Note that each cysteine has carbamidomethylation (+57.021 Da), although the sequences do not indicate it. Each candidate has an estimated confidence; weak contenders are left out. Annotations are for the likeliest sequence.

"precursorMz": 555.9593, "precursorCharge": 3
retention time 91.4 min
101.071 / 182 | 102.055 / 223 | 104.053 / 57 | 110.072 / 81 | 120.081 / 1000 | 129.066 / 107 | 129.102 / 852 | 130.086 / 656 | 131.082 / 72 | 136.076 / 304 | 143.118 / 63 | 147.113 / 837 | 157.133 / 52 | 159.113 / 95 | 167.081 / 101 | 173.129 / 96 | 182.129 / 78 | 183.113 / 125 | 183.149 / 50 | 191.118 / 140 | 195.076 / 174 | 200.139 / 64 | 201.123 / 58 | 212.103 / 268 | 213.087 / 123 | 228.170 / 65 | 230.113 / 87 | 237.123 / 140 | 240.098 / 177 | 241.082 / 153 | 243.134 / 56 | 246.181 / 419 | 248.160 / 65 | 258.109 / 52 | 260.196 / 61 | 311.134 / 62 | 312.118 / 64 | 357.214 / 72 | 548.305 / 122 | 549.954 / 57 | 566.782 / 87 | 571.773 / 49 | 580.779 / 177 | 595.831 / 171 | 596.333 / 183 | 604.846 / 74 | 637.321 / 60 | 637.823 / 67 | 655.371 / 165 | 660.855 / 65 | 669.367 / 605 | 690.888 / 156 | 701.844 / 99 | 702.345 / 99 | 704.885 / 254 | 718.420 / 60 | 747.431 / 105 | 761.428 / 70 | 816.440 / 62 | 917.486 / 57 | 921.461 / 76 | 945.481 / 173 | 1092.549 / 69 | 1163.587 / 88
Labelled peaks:
* 101.071 = a1
* 102.055 = immonium E
* 104.053 = immonium M
* 120.081 = immonium F
* 129.102 = y1-H2O
* 130.086 = y1-NH3
* 147.113 = y1
* 173.129 = internal-SI-CO
* 183.113 = internal-SI-H2O
* 201.123 = internal-SI
* 228.170 = y2-H2O
* 230.113 = a2
* 240.098 = b2-H2O
* 241.082 = b2-NH3
* 243.134 = internal-LE
* 246.181 = y2
* 258.109 = b2
* 311.134 = b3-H2O
* 312.118 = b3-NH3
* 357.214 = y3-H2O
* 549.954 = parent-H2O^3
* 580.779 = b10-H2O^2
* 595.831 = y10^2
* 596.333 = y10^2 iso1
* 637.321 = b11-H2O^2
* 637.823 = b11-H2O^2 iso1
* 660.855 = y11-NH3^2
* 669.367 = y11^2
* 701.844 = b12-H2O^2
* 702.345 = b12-H2O^2 iso1
* 704.885 = y12^2
Peptide: QEAFSIRMSQLEVK
Confidence: 90%
Monoisotopic mass: 1664.8556 Da
Error: +0.3 ppm
Bond coverage: 5 of 13
Measured neutral mass: 1664.856 Da

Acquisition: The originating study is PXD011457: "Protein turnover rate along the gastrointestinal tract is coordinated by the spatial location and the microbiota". Species sampled: Mus musculus. Recorded for this sample: fraction: SAX fraction pH 11. The proteins had been digested by trypsin. Fragmentation by HCD.